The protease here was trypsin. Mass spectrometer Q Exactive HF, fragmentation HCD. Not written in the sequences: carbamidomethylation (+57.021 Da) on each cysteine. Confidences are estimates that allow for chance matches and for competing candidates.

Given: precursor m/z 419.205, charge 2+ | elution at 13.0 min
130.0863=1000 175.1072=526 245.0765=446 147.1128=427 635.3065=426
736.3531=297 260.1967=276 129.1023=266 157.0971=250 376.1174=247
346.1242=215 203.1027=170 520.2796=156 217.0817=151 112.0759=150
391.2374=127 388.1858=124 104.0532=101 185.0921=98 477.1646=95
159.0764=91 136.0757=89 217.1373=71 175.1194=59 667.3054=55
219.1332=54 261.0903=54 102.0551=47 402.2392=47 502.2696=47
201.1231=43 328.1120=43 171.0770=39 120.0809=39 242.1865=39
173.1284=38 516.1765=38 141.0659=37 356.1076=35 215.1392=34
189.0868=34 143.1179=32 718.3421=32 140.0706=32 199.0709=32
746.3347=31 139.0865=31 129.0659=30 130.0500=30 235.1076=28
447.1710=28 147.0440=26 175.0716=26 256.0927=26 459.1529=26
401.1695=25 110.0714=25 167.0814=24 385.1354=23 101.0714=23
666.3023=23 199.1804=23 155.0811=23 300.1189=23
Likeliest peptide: TTDEMIK
Estimated confidence: 0.99
Close rivals: none in contention
PTMs: none | Calculated monoisotopic mass: 836.3950 Da | Share of listed intensity explained: 75% | Cleavages seen: 6 of 6 | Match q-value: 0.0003 | Protein: Sister chromatid cohesion protein PDS5 homolog A (PDS5A, Q29RF7) | Organism: Homo sapiens | Measured neutral mass: 836.395 Da
Matched peaks:
147.1128	y_1 +K
260.1967	y_2 +I
391.2374	y_3 +M
520.2796	y_4 +E
635.3065	y_5 +D
736.3531	y_6 +T
203.1027	b_2 +TT
447.1710	b_4 +DE
129.1023	y_1-H2O
130.0863	y_1-NH3
242.1865	y_2-H2O
502.2696	y_4-H2O
718.3421	y_6-H2O
185.0921	b_2-H2O
300.1189	b_3-H2O
175.1072	a_2
189.0868	int TD-CO
199.0709	int TD-H2O
217.0817	int TD
245.0765	int DE
261.0903	int EM
328.1120	int TDE-H2O
346.1242	int TDE
376.1174	int DEM
477.1646	int TDEM
102.0551	immonium E
104.0532	immonium M